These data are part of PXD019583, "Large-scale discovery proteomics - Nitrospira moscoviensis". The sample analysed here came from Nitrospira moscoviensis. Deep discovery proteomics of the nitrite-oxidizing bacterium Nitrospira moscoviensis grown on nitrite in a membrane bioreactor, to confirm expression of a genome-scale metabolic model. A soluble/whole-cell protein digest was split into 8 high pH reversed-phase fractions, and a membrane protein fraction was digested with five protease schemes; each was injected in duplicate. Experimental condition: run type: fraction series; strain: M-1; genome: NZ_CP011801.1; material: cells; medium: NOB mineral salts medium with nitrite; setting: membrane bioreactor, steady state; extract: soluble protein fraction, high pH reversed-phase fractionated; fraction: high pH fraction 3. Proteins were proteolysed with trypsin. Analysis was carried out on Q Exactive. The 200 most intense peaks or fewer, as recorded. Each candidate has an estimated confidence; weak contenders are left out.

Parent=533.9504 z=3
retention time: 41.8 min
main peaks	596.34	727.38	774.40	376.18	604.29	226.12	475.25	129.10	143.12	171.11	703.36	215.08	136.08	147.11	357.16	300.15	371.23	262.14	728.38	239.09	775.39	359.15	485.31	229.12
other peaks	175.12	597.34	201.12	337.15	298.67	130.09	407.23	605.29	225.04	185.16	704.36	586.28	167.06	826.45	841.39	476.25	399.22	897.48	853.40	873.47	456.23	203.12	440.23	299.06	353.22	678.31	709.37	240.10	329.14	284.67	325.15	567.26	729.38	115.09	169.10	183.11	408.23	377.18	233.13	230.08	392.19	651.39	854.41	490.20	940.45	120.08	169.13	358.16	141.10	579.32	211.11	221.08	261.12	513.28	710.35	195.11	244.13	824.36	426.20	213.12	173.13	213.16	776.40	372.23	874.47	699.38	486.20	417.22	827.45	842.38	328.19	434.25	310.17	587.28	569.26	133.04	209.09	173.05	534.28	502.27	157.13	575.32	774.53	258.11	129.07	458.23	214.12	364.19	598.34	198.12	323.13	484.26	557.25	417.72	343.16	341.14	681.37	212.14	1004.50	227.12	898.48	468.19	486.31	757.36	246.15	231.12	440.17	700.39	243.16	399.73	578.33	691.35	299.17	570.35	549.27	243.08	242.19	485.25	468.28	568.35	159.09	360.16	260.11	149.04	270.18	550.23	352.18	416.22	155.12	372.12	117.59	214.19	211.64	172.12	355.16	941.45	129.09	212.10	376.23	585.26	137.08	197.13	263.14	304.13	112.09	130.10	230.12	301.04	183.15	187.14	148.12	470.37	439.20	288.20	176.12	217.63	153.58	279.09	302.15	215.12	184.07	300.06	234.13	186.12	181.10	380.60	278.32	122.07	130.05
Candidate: KIEPQMVAVEVNDK
Probability: 99%
Competing matches: none in contention
Elemental formula: C69H118N18O23S
Precursor error: -2.8 ppm
Taxon: Nitrospira moscoviensis
Residues the ladder does not order: K1-I2
Assignments:
129.10  y1-H2O
130.09  y1-NH3
130.10  y1-H2O 13C
143.12  internal-VA-CO
147.11  y1
148.12  y1 13C
171.11  internal-VA
172.12  internal-VA 13C
186.12  internal-VN-CO
198.12  internal-PQ-CO
201.12  internal-VE-CO
203.12  internal-MV-CO
211.11  internal-VE-H2O
214.12  internal-VN
214.19  a2
226.12  internal-PQ
227.12  internal-PQ 13C
229.12  internal-VE
230.08  internal-ND
230.12  internal-VE 13C
231.12  internal-MV
242.19  b2
244.13  y2-H2O
260.11  internal-QM
262.14  y2
263.14  y2 13C
270.18  internal-VAV
298.67  b5^2
299.17  b5^2 13C
300.15  internal-AVE
302.15  internal-MVA
310.17  internal-VEV-H2O
325.15  internal-EVN-H2O
328.19  internal-VEV
329.14  internal-VND
337.15  internal-EPQ-H2O
343.16  internal-EVN
352.18  y6^2
353.22  b3-H2O
355.16  internal-EPQ
357.16  internal-PQM
358.16  internal-PQM 13C
359.15  y3-NH3
360.16  y3-NH3 13C
364.19  b6^2
371.23  b3
372.23  b3 13C
376.18  y3
377.18  y3 13C
399.22  internal-VAVE
456.23  internal-PQMV
468.28  b4
475.25  y4
476.25  y4 13C
486.20  internal-EPQM
568.35  a5
578.33  b5-H2O
579.32  b5-NH3
586.28  y5-H2O
596.34  b5
597.34  b5 13C
598.34  b5 13C2
604.29  y5
605.29  y5 13C
699.38  a6
700.39  a6 13C
703.36  y6
704.36  y6 13C
709.37  b6-H2O
710.35  b6-NH3
727.38  b6
728.38  b6 13C
729.38  b6 13C2
774.40  y7
775.39  y7 13C
776.40  y7 13C2
826.45  b7
827.45  b7 13C
873.47  y8
874.47  y8 13C
897.48  b8
898.48  b8 13C
1004.50  y9